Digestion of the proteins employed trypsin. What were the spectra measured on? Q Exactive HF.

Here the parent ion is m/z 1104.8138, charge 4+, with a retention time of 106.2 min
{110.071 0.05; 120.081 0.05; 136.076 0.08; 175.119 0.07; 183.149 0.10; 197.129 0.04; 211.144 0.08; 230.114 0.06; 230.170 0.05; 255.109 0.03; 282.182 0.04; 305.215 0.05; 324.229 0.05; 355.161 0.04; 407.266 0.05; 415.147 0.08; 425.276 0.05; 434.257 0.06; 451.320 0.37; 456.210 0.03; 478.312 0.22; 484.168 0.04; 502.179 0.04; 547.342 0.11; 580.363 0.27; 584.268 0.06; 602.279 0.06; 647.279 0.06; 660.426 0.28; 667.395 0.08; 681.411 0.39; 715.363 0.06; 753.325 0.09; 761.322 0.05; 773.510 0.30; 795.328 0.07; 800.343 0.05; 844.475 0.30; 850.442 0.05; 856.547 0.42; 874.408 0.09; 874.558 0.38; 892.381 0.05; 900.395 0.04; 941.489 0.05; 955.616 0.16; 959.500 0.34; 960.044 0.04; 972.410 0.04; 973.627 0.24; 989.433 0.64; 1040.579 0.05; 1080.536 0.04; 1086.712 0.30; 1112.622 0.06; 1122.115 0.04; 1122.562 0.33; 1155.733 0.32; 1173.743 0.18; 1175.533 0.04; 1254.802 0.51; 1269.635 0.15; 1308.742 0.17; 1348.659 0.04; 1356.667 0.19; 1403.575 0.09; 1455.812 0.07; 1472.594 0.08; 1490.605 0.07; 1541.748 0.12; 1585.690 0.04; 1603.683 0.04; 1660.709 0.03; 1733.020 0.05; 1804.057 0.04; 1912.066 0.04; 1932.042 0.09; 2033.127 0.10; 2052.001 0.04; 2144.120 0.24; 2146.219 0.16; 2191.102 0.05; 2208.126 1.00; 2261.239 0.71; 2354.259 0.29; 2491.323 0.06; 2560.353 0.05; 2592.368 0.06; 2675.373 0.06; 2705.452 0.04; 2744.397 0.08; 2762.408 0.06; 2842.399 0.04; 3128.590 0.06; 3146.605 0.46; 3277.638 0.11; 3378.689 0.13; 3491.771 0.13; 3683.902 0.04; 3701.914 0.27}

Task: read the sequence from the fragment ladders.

The precursor appears at m/z 1104.8138 with charge 4+; its neutral mass is 4415.226 Da.

The y series is read from the C-terminus and starts from water plus a proton (19.018):
y1 451.320: +432.302 = K(+304.21)
y2 580.363: +129.043 = E
y3 681.411: +101.048 = T
y4 844.475: +163.064 = Y
y5 959.500: +115.025 = D
y6 1122.562: +163.062 = Y
y7 1269.635: +147.073 = F
y8 1356.667: +87.032 = S
y10 1541.748: +185.081 = a gap (could be A + N, or G + Q, in either order)
Mass difference, last y ion to MH+: 2874.49 = an unassigned stretch

b ladder, read from the N-terminal end, beginning with a proton (1.007):
b1 434.257: +433.250 = E with the terminal +304.21
b2 547.342: +113.085 = L/I
b3 660.426: +113.084 = L/I
b4 773.510: +113.084 = L/I
b5 874.558: +101.048 = T
b6 973.627: +99.069 = V
b7 1086.712: +113.085 = L/I
b8 1173.743: +87.031 = S
b(n) 1733.020: +559.277 = an unassigned stretch
b(n) 1804.057: +71.037 = A
b(n) 2033.127: +229.070 = a gap (could be D + N, in either order)
b(n) 2146.219: +113.092 = L/I
b(n) 2261.239: +115.020 = D
b(n) 2560.353: +299.114 = an unassigned stretch
b(n) 2675.373: +115.020 = D
b(n) 2762.408: +87.035 = S

The complement of y 1541.748 lies 113.08 from b 2762.408: L/I

What the steps support is (+304.21)-ELLLTVLS[gap 559.277]A[gap 229.070]LD[gap 299.114]DSL[gap 185.081]SFYDYTEK(+304.21); they leave the rest open. L is written for L/I.

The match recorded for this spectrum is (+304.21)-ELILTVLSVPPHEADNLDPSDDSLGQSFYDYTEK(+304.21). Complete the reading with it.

Gap 559.277 -> VPPHE (559.275)
Gap 229.070 -> DN (229.070)
Gap 299.114 -> PSD (299.112)
Gap 185.081 -> GQ (185.080)
Peptide mass: 4415.219 Da (calculated).

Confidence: almost certain, 99%
Identified fragments: 451.320 = y1+ | 580.363 = y2+ | 681.411 = y3+ | 844.475 = y4+ | 959.500 = y5+ | 1122.562 = y6+ | 1269.635 = y7+ | 1356.667 = y8+ | 1541.748 = y10+ | 434.257 = b1+ | 547.342 = b2+ | 660.426 = b3+ | 773.510 = b4+ | 874.558 = b5+ | 973.627 = b6+ | 1086.712 = b7+ | 1173.743 = b8+ | 1733.020 = b13+ | 1804.057 = b14+ | 960.044 = b15++ | 2033.127 = b16+ | 2146.219 = b17+ | 2261.239 = b18+ | 2560.353 = b21+ | 2675.373 = b22+ | 2762.408 = b23+ | 941.489 = y5-H2O+ | 856.547 = b5-H2O+ | 955.616 = b6-H2O+ | 1155.733 = b8-H2O+ | 1254.802 = b9-H2O+ | 1122.115 = b18-H2O++ | 2744.397 = b23-H2O+ | 3277.638 = b28-NH3+ | 197.129 = internal VP | 415.147 = internal DPSD | 502.179 = internal PSDDS | 647.279 = internal PPHEAD | 110.071 = immonium H | 120.081 = immonium F | 136.076 = immonium Y | 305.215 = tag ion